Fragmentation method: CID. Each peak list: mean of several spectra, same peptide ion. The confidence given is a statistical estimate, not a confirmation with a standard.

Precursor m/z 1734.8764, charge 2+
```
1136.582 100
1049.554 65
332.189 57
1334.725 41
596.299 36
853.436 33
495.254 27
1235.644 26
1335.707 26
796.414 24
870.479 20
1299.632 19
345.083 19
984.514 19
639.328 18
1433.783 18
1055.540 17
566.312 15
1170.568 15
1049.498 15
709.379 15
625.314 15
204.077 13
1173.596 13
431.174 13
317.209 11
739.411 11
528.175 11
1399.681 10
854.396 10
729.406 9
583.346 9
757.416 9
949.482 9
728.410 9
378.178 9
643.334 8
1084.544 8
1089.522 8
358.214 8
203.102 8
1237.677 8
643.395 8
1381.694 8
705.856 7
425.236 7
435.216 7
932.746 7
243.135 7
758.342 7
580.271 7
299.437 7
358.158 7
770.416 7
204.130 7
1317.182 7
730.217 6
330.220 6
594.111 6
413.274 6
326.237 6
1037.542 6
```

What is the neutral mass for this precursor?
In daltons, 3467.738, from (m/z − 1.00728) × 2.

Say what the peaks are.
y_11 1136.582
y_10 1049.554
y_3 332.189
y_13 1334.725
y_5 596.299
y_8 853.436
y_4 495.254
y_12 1235.644
y_13+i 1335.707
y_7 796.414
b_12 1299.632
b_9 984.514
y_14 1433.783
b_10 1055.540
b_11 1170.568
y_6 709.379
b_6-H2O 625.314
int(SVDE) 431.174
b_6 643.334
int(EL) 243.135
int(DEL) 358.158
y_2 204.130
b_10-H2O 1037.542

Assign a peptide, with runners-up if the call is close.
LVSVDELLDADEVFC(cam)TGTAVVVSPVGSITYQGK, firm, 99%

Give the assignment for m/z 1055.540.
The identity of the m/z 1055.540 peak is b_10: the first 10 residues (LVSVDELLDA), charge 1+.